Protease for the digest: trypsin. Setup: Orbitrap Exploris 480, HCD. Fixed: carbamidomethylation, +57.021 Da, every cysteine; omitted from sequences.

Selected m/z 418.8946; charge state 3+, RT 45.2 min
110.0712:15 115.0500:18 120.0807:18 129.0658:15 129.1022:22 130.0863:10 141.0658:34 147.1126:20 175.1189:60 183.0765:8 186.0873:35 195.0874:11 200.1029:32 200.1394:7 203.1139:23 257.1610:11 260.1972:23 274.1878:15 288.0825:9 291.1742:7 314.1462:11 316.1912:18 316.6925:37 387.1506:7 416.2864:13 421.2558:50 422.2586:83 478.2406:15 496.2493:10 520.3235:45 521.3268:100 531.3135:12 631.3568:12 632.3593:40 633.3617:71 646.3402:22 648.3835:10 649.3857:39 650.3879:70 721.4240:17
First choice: VGHTTLDDGVIK, 0.99
Mods: none | Formula: C54H91N15O19 | Calculated monoisotopic mass: 1253.6616 Da | Precursor error: +0.3 ppm | Explained intensity: 15%
Annotation: y1 at 147.1126, y2 at 260.1972, y4 at 416.2864, y5 at 531.3135, y6 at 646.3402, b5 at 496.2493, y1-17 at 130.0863, b5-18 at 478.2406, a2 at 129.1022, imm. H at 110.0712